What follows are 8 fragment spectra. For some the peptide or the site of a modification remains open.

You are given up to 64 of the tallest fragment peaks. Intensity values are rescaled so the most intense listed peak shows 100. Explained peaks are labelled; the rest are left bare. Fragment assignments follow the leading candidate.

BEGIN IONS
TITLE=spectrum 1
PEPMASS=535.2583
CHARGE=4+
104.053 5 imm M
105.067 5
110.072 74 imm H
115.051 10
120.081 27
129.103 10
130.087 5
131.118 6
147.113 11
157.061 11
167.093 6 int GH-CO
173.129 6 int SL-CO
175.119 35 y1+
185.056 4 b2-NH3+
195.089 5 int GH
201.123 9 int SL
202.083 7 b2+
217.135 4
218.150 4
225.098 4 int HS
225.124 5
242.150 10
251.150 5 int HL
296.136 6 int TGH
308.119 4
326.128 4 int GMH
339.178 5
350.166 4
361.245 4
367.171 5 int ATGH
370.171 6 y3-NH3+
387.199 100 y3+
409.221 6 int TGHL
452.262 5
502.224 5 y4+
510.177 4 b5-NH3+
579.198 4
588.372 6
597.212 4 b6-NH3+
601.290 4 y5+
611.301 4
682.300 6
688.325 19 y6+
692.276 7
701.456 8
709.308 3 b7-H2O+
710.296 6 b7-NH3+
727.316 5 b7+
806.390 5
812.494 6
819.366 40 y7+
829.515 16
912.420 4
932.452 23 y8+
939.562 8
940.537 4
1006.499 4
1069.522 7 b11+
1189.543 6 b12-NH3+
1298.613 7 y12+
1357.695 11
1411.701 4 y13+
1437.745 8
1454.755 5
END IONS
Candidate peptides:
* SNGMHSLIATGHLMSVDPDR 99%
Modified residues: none | Chemical formula: C88H144N28O30S2 | Protein: Pre-rRNA-processing protein TSR1 homolog (TSR1, Q2NL82) | Stretches of unproven order: S1-N2, G3-L7, A9-G11, P18-D19

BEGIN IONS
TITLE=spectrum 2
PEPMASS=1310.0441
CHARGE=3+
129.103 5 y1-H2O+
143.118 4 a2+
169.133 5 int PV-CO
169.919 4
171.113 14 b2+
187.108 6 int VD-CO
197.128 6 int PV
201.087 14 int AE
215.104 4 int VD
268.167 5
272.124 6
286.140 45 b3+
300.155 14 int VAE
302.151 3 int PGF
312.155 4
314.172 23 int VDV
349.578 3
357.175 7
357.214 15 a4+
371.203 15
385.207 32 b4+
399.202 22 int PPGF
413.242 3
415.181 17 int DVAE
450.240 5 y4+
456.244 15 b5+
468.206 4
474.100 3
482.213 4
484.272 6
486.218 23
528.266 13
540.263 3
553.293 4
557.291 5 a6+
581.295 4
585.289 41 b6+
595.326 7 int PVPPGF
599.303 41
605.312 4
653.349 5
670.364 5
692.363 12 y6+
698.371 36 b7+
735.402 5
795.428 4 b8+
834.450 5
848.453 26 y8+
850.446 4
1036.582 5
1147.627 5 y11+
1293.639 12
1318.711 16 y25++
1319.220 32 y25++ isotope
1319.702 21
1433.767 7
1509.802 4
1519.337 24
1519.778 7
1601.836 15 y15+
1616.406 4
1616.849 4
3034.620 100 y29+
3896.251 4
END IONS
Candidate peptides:
* AVDVAELPVPPGFPPIQGLEATKPTQQSLVGVLETAMK 90%
Modified residues: none | Chemical formula: C178H291N43O54S | Protein: Coiled-coil and C2 domain-containing protein 1A (CC2D1A, Q6P1N0) | Stretches of unproven order: A1-V2, P10-F13, P14-K23, P24-Q27, S28-V30, G31-V32, L33-E34, T35-K38

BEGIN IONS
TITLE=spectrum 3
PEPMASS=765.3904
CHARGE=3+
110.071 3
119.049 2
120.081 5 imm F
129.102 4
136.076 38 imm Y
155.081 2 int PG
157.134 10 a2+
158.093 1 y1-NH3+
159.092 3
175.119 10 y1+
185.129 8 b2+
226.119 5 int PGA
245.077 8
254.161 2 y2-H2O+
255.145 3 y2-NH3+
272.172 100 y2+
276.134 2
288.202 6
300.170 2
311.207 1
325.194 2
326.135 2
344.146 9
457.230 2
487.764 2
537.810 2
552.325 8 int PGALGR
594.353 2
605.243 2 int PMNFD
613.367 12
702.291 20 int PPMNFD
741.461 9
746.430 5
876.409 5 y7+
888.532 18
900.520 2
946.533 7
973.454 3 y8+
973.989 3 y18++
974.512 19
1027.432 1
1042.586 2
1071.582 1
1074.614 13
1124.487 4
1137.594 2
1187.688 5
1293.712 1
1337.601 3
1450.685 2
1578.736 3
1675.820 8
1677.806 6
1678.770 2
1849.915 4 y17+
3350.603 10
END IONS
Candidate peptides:
* ALYPGALGRPPPMPPMNFDPR 90%
Modified residues: none | Chemical formula: C105H160N28O26S2 | Protein: Protein PRRC2A (PRRC2A, P48634) | Stretches of unproven order: A1-L2, G5-M13, P15-D19

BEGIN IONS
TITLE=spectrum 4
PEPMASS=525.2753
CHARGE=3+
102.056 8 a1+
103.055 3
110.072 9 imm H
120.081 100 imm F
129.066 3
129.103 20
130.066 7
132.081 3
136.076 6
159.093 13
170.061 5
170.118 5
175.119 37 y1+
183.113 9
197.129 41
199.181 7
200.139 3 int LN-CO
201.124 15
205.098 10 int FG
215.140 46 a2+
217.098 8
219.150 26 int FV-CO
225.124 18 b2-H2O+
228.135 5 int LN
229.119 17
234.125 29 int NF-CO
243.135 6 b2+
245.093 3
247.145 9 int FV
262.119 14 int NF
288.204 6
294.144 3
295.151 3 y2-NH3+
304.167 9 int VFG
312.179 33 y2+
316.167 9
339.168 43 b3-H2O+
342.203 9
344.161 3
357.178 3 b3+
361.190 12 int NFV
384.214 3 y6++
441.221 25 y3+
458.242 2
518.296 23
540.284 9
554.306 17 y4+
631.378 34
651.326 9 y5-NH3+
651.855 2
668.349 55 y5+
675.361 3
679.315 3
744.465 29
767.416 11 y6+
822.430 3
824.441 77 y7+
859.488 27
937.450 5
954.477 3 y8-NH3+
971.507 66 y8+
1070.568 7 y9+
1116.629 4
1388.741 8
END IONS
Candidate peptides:
* ELNFVFGVNIEHR 99%
Modified residues: none | Chemical formula: C72H108N20O20 | Protein: ATPase MORC2 (MORC2, Q9Y6X9) | Stretches of unproven order: E1-L2

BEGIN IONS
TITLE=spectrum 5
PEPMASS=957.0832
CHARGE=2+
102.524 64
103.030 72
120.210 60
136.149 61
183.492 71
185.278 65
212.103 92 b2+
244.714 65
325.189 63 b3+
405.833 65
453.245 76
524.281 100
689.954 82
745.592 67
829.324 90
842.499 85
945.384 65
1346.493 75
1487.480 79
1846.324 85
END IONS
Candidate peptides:
* NPLIASSFSLVKLVLRR 60%

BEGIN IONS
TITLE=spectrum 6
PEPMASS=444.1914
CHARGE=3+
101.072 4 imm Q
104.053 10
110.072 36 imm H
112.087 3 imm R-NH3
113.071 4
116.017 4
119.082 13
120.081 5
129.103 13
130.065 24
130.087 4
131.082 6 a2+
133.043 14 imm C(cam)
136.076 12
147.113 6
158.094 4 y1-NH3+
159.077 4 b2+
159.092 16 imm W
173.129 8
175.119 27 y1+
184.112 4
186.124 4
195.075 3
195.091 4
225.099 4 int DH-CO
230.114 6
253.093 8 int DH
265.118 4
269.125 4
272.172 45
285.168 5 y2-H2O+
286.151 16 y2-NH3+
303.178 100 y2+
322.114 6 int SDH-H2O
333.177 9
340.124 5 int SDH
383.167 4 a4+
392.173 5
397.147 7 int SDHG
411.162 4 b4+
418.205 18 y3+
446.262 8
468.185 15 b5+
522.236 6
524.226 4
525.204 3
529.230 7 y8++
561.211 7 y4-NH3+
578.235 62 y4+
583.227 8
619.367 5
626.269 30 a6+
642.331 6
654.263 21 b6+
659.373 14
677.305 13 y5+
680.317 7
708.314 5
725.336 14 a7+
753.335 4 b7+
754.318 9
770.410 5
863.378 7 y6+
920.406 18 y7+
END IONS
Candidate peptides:
* ASDHGWVC(cam)DQR 99%
Modified residues: carbamidomethylation on C8 | Chemical formula: C54H79N19O19S | Protein: rRNA methyltransferase 3, mitochondrial (MRM3, Q9HC36) | Stretches of unproven order: A1-S2

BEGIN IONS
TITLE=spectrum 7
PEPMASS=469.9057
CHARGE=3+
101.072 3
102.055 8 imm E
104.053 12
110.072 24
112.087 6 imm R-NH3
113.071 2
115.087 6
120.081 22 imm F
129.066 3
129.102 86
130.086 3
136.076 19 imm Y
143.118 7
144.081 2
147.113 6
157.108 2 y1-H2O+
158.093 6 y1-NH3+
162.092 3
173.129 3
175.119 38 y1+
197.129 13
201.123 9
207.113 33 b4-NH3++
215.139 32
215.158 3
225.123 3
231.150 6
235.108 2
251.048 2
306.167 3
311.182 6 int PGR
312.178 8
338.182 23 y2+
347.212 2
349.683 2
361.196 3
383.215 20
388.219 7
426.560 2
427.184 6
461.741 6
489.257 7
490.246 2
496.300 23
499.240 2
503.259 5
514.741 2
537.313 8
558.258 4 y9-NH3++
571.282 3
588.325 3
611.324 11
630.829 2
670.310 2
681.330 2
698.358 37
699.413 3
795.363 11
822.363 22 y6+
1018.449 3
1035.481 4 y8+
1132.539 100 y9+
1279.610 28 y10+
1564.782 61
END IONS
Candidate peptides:
* KFPGRPEEEYR 99%
Modified residues: none | Chemical formula: C63H94N18O19 | Protein: ATP-binding cassette sub-family F member 3 (ABCF3, Q9NUQ8) | Stretches of unproven order: G4-R5, P6-E9

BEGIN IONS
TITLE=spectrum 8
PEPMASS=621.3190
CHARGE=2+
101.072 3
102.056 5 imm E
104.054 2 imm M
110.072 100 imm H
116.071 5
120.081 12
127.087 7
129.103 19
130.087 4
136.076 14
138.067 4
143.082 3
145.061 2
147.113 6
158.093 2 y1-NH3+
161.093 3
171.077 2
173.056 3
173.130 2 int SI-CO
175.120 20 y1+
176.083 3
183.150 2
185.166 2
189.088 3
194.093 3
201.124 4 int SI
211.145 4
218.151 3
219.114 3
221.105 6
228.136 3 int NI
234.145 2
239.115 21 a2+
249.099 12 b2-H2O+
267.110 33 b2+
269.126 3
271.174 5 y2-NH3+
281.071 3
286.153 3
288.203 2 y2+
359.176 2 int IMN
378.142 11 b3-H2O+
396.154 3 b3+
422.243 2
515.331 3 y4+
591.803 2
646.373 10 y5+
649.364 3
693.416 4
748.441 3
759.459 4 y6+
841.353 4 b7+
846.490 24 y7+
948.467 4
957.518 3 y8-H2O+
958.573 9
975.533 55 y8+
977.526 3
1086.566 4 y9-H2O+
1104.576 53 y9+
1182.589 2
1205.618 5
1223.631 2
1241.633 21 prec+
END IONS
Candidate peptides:
* HEESIMNIIR 99%
Modified residues: none | Chemical formula: C52H88N16O17S | Protein: Tubulin delta chain (TUBD1, Q9UJT1) | Stretches of unproven order: none

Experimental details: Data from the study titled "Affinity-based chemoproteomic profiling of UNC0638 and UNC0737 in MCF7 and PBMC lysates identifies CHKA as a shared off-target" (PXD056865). Species: Homo sapiens. The peptides come from proteins digested with trypsin. Spectra were acquired on Q Exactive. Note that fragments of known charge are reported as if singly charged.